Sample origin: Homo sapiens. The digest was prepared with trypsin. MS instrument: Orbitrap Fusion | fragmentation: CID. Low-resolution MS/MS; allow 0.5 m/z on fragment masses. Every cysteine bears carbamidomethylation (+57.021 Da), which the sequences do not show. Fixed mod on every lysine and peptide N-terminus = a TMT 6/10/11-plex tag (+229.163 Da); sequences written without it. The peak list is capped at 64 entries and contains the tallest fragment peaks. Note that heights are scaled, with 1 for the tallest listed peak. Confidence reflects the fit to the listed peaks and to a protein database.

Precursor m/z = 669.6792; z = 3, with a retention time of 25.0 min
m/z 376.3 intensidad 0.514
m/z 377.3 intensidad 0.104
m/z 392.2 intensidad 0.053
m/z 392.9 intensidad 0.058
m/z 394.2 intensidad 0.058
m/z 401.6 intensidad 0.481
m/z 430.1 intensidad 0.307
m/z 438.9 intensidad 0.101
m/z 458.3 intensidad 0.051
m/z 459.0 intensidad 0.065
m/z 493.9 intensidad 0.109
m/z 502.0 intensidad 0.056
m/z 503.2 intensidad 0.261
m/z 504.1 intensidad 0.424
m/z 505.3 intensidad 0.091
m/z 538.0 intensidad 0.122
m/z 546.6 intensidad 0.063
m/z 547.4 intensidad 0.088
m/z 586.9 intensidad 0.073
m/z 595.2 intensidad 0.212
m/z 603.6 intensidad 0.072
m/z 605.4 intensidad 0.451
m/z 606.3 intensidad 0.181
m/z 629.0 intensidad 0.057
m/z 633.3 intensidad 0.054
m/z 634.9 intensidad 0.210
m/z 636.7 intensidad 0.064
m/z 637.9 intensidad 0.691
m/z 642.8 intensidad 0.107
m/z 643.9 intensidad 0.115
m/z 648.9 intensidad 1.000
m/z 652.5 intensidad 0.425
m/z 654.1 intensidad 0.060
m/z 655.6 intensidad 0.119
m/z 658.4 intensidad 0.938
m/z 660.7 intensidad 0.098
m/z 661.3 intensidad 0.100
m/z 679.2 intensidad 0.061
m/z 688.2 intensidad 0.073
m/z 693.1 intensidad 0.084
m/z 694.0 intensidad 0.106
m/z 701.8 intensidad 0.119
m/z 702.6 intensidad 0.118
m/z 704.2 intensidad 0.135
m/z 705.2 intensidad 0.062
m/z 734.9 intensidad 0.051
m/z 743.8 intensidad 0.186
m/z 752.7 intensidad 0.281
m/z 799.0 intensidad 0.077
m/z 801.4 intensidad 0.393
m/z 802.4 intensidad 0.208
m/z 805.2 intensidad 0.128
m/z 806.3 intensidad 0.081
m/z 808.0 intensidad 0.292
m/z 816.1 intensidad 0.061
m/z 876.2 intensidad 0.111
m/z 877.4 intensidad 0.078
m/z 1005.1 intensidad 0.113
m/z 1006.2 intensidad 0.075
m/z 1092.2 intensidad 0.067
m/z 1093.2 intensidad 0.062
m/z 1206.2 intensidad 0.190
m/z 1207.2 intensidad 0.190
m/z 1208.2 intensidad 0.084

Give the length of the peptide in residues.
Residue count: 14.

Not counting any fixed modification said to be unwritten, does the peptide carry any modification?
No, none to report.

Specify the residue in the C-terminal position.
Lysine (K).

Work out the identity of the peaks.
y1 +K (376.3), y2 +Q (504.1), y3 +T (605.4), y5 +PV (801.4), y6^2 +N (458.3), y7^2 +S (502.0), b3 +CDQ (633.3), b5 +AT (805.2), b6 +A (876.2), b7^2 +E (503.2), b8^2 +S (546.6), b9 +N (1206.2), b9^2 (603.6), b11^2 +PV (701.8), b12^2 +T (752.7), y10^2 or b10^2 (652.5), y4 or b4 (704.2), y1 isotope (377.3), y2 isotope (505.3), y3 isotope (606.3), y5 isotope (802.4), b5 isotope (806.3), b6 isotope (877.4)

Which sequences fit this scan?
CDQATAESNPVTQK
Assignment confidence: 99%

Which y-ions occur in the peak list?
y1, y2, y3, y5, y6 and y7.

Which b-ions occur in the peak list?
b3, b5, b6, b7, b8, b9, b11 and b12.

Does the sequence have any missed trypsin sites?
None.